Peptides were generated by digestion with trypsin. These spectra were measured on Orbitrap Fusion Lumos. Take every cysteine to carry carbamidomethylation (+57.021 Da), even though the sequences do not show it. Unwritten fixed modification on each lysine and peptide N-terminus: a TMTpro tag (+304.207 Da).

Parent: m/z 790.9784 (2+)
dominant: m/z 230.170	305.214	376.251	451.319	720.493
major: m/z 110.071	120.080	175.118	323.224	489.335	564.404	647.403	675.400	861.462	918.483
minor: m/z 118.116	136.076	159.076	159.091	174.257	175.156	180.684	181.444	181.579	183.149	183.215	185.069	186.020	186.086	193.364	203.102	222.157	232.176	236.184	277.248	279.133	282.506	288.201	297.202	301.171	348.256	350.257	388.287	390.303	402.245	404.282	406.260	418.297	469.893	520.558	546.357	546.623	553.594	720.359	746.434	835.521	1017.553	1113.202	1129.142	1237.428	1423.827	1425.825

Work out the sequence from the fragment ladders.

Converting the precursor at m/z 790.9784 (2+) to neutral mass gives 1579.942 Da.

Stepping through the y ions from the C-terminus, beginning from water plus a proton (19.018):
y1 451.319: +432.301 = K(+304.21)
y2 564.404: +113.085 = L/I
y 720.493: +156.089 = a gap that fits R, or G + V (order open)
y 835.521: +115.028 = a mass that would fit D
Mass difference, last y ion to MH+: 745.43 = a gap that this step does not resolve

From the N-terminus, the b series, with one proton (1.007) as its origin:
b1 376.251: +375.244 = A with the terminal +304.21
b2 489.335: +113.084 = L/I
b3 546.357: +57.022 = G
b4 675.400: +129.043 = E
b5 746.434: +71.034 = A
b6 861.462: +115.028 = a mass that would fit D
b7 918.483: +57.021 = G
b8 1017.553: +99.070 = V
Last b -> MH+ - H2O (whole peptide): 545.39 = a gap that fits K(+304.21) + L/I (order open)

Sequence with mass gaps: ALGEA{115.028}GVLK. Read L as L or I.

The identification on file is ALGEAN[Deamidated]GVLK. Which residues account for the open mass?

115.028 = N[Deamidated] (calculated 115.027)
Peptide mass: 1579.943 Da (calculated).

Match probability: 0.99
Ion assignments: 305.214: tag ion, 348.256: a1, 376.251: b1, 451.319: y1, 489.335: b2, 546.357: b3, 564.404: y2, 647.403: a4, 675.400: b4, 720.493: y4, 746.434: b5, 835.521: y5, 861.462: b6, 918.483: b7, 1017.553: b8